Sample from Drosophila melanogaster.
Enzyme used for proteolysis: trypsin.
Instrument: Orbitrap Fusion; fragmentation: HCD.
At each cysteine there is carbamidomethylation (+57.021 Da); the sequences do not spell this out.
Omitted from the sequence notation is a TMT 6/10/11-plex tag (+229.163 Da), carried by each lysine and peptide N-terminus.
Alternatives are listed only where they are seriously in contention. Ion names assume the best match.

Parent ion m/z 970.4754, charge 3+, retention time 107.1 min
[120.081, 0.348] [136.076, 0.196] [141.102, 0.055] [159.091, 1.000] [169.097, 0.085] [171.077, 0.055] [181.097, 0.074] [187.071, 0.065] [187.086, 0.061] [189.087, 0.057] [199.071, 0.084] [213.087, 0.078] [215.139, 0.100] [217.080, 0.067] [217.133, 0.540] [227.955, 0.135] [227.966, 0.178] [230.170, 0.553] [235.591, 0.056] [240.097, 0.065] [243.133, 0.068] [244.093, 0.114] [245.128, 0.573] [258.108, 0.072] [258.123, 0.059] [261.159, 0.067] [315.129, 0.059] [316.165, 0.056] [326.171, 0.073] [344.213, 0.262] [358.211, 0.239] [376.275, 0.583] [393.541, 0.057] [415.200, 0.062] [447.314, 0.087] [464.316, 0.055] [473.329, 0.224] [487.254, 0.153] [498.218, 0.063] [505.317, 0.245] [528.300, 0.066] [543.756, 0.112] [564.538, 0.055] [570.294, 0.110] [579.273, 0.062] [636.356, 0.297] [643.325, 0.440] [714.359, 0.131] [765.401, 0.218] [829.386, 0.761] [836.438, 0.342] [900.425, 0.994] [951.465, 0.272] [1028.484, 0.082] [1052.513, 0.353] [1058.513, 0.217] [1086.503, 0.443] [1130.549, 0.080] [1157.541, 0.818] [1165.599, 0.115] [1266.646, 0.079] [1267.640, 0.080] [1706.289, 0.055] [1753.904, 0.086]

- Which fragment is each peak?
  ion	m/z
y1+ +K	376.275
y2+ +E	505.317
y3+ +M	636.356
y4+ +E	765.401
y5+ +A	836.438
y6+ +D	951.465
y7+ +T	1052.513
y8+ +L	1165.599
y9+ +T	1266.646
b1+ +N	344.213
b3+ +PS	528.300
b4+ +D	643.325
b5+ +A	714.359
b6+ +D	829.386
b7+ +A	900.425
b8+ +W	1086.503
b9+ +A	1157.541
a8+	1058.513
internal-AP-CO	141.102
internal-AP	169.097
internal-DA	187.071
internal-TD-CO	189.087
internal-TD-H2O	199.071
internal-TL	215.139
internal-TD	217.080
internal-PF-CO	217.133
internal-LE	243.133
internal-PF	245.128
internal-ADA	258.108
internal-AW	258.123
internal-FL	261.159
internal-APF	316.165
internal-PFL	358.211
internal-PFLE	487.254
imm. F	120.081
imm. W	159.091
intact tag	230.170
y9+ iso1	1267.640

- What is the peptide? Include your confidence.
  NPSDADAWAPFLETLTDAEMEK [90%]

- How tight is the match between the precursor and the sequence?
  The expected m/z is 970.4808, making the error -5.6 ppm.

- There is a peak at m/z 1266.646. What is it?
  The peak at m/z 1266.646 is the ion y9+, which here means the last 9 residues (TLTDAEMEK), charge 1+.